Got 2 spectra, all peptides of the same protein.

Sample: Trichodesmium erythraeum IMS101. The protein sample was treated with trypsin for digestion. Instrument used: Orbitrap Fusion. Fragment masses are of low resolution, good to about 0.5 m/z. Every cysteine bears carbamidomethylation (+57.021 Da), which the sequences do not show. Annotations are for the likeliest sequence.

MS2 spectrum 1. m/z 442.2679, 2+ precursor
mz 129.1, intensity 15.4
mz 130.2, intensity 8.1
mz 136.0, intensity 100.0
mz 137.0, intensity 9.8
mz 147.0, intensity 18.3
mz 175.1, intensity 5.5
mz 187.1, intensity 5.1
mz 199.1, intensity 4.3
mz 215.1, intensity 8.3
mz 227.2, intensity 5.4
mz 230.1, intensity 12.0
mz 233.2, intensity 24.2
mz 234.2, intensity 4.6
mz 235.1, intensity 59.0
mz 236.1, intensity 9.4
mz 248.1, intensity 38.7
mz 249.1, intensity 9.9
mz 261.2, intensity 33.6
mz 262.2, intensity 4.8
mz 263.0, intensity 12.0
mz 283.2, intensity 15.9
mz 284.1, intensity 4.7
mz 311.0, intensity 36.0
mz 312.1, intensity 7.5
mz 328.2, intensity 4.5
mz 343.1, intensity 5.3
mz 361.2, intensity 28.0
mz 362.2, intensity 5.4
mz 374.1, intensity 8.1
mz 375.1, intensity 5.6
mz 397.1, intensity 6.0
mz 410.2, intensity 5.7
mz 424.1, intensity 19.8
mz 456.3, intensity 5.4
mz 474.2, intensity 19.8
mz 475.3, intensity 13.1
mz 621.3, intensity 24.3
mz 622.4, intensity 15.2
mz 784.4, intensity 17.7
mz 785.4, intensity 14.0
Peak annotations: {"136.0": "Y immonium", "235.1": "a2", "248.1": "y2", "311.0": "y5²⁺", "361.2": "y3", "621.3": "y5", "474.2": "y4", "147.0": "y1", "784.4": "y6", "129.1": "y1-H2O", "230.1": "y2-H2O", "263.0": "b2", "410.2": "b3", "362.2": "y3 isotope", "456.3": "y4-H2O", "343.1": "y3-H2O"}
Likeliest peptide: VYFLLTK
Estimated probability: 0.99

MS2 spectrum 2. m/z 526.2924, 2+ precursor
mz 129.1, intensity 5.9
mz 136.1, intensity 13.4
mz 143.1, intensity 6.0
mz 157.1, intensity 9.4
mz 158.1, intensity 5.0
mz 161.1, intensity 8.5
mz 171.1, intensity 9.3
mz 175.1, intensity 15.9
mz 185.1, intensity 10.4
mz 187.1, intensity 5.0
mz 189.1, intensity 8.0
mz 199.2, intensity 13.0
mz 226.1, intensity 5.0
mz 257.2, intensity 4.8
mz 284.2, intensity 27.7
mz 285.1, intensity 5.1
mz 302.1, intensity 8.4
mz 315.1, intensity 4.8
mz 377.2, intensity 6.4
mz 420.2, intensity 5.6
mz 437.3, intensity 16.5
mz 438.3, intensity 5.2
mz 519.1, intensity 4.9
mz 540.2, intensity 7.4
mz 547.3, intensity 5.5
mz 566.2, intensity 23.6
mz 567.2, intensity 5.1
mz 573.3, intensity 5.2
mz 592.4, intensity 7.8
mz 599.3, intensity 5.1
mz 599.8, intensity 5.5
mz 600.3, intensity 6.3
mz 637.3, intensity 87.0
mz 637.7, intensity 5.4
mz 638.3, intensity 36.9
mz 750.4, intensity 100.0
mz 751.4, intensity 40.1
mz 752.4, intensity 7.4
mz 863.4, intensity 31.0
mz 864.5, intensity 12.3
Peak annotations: {"750.4": "y6", "637.3": "y5", "751.4": "y6 isotope", "863.4": "y7", "284.2": "b3-H2O", "566.2": "y4", "437.3": "y3", "175.1": "y1", "136.1": "Y immonium", "864.5": "y7 isotope", "157.1": "y1-H2O", "171.1": "b2-H2O", "161.1": "a2", "302.1": "b3", "189.1": "b2", "420.2": "y3-NH3", "438.3": "y3 isotope", "567.2": "y4 isotope", "257.2": "y2-NH3"}
Likeliest peptide: STIIAEYVR
Estimated probability: 0.99

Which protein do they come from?
Nephrocystin 3-like N-terminal domain-containing protein (Tery_3205, Q10ZJ9).

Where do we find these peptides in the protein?
STIIAEYVR (277-285), VYFLLTK (386-392).

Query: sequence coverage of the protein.
In residues: 16 of 606, or 3%.